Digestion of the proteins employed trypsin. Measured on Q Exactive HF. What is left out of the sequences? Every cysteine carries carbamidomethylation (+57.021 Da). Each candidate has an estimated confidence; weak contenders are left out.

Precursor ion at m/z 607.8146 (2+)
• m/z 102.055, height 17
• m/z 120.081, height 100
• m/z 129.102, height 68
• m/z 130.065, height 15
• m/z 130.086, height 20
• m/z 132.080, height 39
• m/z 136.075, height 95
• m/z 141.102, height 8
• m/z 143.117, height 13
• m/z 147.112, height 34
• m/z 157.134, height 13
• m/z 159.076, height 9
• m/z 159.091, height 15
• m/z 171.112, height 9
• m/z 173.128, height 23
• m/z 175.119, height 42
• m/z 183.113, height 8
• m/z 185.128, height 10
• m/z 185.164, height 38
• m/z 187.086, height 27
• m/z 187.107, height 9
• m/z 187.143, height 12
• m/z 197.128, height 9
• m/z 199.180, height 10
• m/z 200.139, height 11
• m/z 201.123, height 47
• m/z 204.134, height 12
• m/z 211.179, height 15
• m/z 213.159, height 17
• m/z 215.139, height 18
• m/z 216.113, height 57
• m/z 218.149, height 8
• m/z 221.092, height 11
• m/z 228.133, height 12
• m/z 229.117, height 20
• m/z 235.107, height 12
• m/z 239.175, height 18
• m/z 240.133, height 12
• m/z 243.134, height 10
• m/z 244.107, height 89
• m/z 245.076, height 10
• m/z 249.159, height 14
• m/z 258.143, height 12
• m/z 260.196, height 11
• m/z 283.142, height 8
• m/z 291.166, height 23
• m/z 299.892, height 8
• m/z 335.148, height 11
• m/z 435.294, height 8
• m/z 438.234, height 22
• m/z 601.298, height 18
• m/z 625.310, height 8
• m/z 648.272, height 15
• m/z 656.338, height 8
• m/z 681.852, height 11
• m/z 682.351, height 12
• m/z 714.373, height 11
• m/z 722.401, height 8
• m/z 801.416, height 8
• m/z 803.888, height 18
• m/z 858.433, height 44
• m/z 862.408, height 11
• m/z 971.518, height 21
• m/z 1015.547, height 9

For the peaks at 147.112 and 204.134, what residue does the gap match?
For a gap of 57.022, the match is glycine (G), with residue mass 57.021.

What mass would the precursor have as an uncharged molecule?
The neutral mass is 1213.615 Da, from (m/z − 1.00728) × 2.

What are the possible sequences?
GWLGSLYFSGK
ID confidence: 99%

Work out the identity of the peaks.
120.081 imm F, 129.102 y1-H2O, 130.086 y1-NH3, 136.075 imm Y, 143.117 internal LG-CO, 147.112 y1, 159.091 imm W, 171.112 internal LG, 173.128 internal SL-CO, 183.113 internal SL-H2O, 187.107 y2-NH3, 201.123 internal SL, 204.134 y2, 216.113 a2, 235.107 internal FS, 240.133 internal LGS-H2O, 244.107 b2, 258.143 internal LGS, 291.166 y3, 438.234 y4, 601.298 y5, 801.416 y7, 858.433 y8, 971.518 y9

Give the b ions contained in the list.
b2.